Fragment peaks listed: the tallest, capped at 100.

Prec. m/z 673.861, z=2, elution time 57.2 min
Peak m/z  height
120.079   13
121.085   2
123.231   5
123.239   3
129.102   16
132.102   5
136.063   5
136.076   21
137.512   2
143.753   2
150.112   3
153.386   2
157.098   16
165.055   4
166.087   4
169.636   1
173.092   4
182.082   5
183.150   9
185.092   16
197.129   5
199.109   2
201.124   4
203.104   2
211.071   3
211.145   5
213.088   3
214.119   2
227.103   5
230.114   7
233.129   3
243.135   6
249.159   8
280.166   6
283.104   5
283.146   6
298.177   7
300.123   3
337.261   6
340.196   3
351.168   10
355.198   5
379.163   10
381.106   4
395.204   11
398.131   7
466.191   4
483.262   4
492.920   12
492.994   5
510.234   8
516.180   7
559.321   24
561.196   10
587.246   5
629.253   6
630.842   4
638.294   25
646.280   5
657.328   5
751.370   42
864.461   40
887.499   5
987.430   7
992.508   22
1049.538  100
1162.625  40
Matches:
- SPLGQLLQDRYG, 99%
Modifications: none
Elemental formula: C59H95N17O19
Calculated monoisotopic mass: 1345.6990 Da
Explained intensity: 57%
Bonds covered: 8 of 11
Source protein: Monocarboxylate transporter 4 (SLC16A3, O15427)
Protein positions: 164-175
Taxon: Homo sapiens
Order not fixed by the main ion series: S1-P2, R10-G12
Peaks accounted for: 136.076 is Y immonium, 157.098 is a2, 183.150 is internal-PL-CO, 185.092 is b2, 211.145 is internal-PL, 280.166 is b3-H2O, 298.177 is b3, 355.198 is b4, 395.204 is y3, 483.262 is b5, 510.234 is y4, 638.294 is y5, 751.370 is y6, 864.461 is y7, 992.508 is y8, 1049.538 is y9, 1162.625 is y10

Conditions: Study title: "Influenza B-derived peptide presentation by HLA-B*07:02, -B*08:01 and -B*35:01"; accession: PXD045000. The sample was obtained from Homo sapiens. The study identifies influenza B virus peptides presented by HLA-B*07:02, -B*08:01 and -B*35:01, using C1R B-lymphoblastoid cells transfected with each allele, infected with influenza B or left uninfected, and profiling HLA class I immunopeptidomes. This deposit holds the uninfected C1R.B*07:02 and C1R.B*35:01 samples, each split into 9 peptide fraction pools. Recorded for this sample: strain: C1R.B*35:01; material: B-lymphoblastoid cells; genotype: transfected with HLA-B*35:01; treatment: uninfected; extract: HLA class I peptides immunopurified with W6/32 antibody; fraction: pool 9. These are peptides measured without any protease digest. MS instrument: Q Exactive.